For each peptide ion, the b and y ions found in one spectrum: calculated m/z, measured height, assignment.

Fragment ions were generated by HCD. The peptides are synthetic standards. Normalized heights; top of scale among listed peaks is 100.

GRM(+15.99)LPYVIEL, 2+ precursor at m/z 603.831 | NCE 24
132.10	12 = y1
261.14	23 = y2
374.23	14 = y3
417.22	26 = b7++
473.76	51 = b8++
538.28	48 = b9++
733.41	5 = y6
734.37	15 = b6
833.43	75 = b7
946.52	100 = b8
1075.56	17 = b9

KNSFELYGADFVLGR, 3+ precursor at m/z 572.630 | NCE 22
175.12	3 = y1
222.65	3 = y4++
232.14	33 = y2
243.15	1 = b2
296.18	14 = y5++
303.65	1 = b5++
330.18	1 = b3
345.22	71 = y3
353.70	7 = y6++
360.19	4 = b6++
389.22	6 = y7++
417.73	10 = y8++
441.72	12 = b7++
444.29	65 = y4
470.23	20 = b8++
477.25	4 = b4
499.26	33 = y9++
505.75	10 = b9++
555.80	3 = y10++
563.26	18 = b10++
591.36	52 = y5
606.29	28 = b5
636.80	11 = b11++
686.33	7 = b12++
706.39	77 = y6
719.37	100 = b6
742.87	1 = b13++
777.43	19 = y7
834.45	79 = y8
882.44	37 = b7
939.46	29 = b8
997.51	13 = y9
1010.49	11 = b9
1125.52	25 = b10
1272.59	9 = b11
1371.66	2 = b12

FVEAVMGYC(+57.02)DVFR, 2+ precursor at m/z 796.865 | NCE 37
175.12	39 = y1
247.14	66 = b2
322.19	11 = y2
376.19	40 = b3
421.26	36 = y3
447.22	27 = b4
536.28	4 = y4
696.31	13 = y5
859.38	18 = y6
916.40	92 = y7
1047.44	100 = y8
1146.51	36 = y9
1217.54	34 = y10
1346.59	26 = y11

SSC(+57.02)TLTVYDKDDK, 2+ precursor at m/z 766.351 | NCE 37
147.11	21 = y1
175.07	50 = b2
262.14	59 = y2
335.10	15 = b3
377.17	46 = y3
436.15	14 = b4
505.26	79 = y4
549.23	3 = b5
620.29	64 = y5
783.35	100 = y6
882.42	52 = y7
983.47	80 = y8
1096.55	35 = y9
1197.60	23 = y10

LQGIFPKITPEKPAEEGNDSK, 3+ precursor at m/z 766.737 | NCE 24
147.11	5 = y1
234.14	11 = y2
242.15	19 = b2
299.17	12 = b3
412.26	5 = b4
473.71	16 = y9++
537.76	5 = y10++
650.80	8 = y12++
676.90	8 = b12++
757.87	20 = y14++
825.47	3 = b15++
870.44	35 = y16++
943.98	40 = y17++
946.41	32 = y9
998.60	4 = b9
1000.52	6 = y18++
1029.03	100 = y19++
1033.03	29 = b19++
1074.51	3 = y10
1093.06	4 = y20++
1224.70	8 = b11
1300.60	4 = y12
1352.79	6 = b12

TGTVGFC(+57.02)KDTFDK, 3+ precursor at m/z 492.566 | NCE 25
147.11	11 = y1
159.08	28 = b2
260.12	11 = b3
262.14	6 = y2
359.19	17 = b4
457.21	8 = y7++
510.26	5 = y4
530.74	10 = y8++
559.25	100 = y9++
608.79	73 = y10++
625.28	9 = y5
659.31	90 = y11++
665.29	2 = b12++
687.82	99 = y12++
753.38	6 = y6
913.41	6 = y7
1117.50	8 = y9

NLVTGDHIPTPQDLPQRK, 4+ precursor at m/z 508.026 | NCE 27
147.11	4 = y1
228.13	28 = b2
264.67	13 = y4++
321.21	11 = y5++
327.20	11 = b3
393.89	3 = y10+++
491.28	35 = y8++
528.33	32 = y4
534.62	16 = y14+++
568.30	77 = y15+++
590.33	53 = y10++
601.32	100 = y16+++
639.02	8 = y17+++
641.41	7 = y5
646.87	10 = y11++
756.44	9 = y6
851.95	10 = y15++
981.55	8 = y8
1179.65	3 = y10

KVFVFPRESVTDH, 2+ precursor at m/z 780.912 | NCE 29
156.08	100 = y1
228.17	7 = b2
271.10	22 = y2
372.15	9 = y3
375.24	8 = b3
474.31	8 = b4
621.38	11 = b5
667.33	48 = y11++
703.38	24 = b12++
716.86	18 = y12++
940.45	39 = y8
1087.52	40 = y9
1186.59	24 = y10
1189.67	10 = b10
1290.72	12 = b11
1333.65	49 = y11
1405.75	51 = b12
1432.72	10 = y12

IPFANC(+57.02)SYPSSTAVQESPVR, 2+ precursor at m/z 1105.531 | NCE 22
175.12	5 = y1
429.25	4 = b4
458.27	14 = y4
543.29	3 = b5
587.31	4 = y5
703.32	6 = b6
715.37	16 = y6
790.36	5 = b7
926.93	3 = y17++
953.42	49 = b8
1000.46	5 = y18++
1048.99	42 = y19++
1073.56	3 = y10
1257.64	100 = y12
1325.58	4 = b12
1420.71	15 = y13
1495.69	6 = b14
1507.74	15 = y14
1667.77	3 = y15
1752.79	6 = b16
1781.81	4 = y16

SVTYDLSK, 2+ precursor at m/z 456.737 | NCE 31
147.11	11 = y1
187.11	31 = b2
234.14	24 = y2
288.16	3 = b3
347.23	19 = y3
363.69	1 = y6++
462.26	23 = y4
625.32	22 = y5
726.37	100 = y6
825.44	1 = y7

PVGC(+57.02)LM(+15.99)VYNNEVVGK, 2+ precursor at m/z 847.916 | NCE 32
147.11	60 = y1
197.13	48 = b2
204.13	100 = y2
254.15	20 = b3
303.20	64 = y3
402.27	14 = y4
414.18	36 = b4
645.36	18 = y6
674.30	28 = b6
759.40	17 = y7
773.37	41 = b7
922.46	48 = y8
1021.53	30 = y9
1050.47	19 = b9
1168.57	19 = y10

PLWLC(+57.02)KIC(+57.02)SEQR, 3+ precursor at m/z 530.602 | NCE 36
175.12	34 = y1
211.14	39 = b2
303.18	32 = y2
397.22	12 = b3
432.22	3 = y3
460.73	16 = y7++
510.31	4 = b4
519.25	18 = y4
540.75	41 = y8++
597.29	27 = y9++
679.28	100 = y5
690.33	28 = y10++
746.87	5 = y11++
792.37	85 = y6
920.46	45 = y7
1080.49	61 = y8
1193.58	14 = y9

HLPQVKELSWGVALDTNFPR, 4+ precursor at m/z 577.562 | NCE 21
175.12	1 = y1
251.15	7 = b2
272.17	8 = y2
317.67	3 = y5++
375.18	2 = y6++
419.24	7 = y3
425.90	5 = b11+++
431.72	8 = y7++
458.92	11 = b12+++
467.24	11 = y8++
473.28	3 = b8++
476.26	2 = b4
482.60	18 = b13+++
516.80	2 = b9++
520.30	5 = b14+++
533.28	9 = y4
558.64	5 = b15+++
575.33	6 = b5
578.31	100 = y15+++
592.32	3 = b16+++
609.84	3 = b10++
630.34	3 = b17+++
634.33	16 = y5
638.35	38 = b11++
687.88	34 = b12++
723.40	39 = b13++
749.36	42 = y6
779.94	3 = b14++
837.45	6 = b15++
862.44	17 = y7
887.98	1 = b16++
933.48	12 = y8
945.00	2 = b17++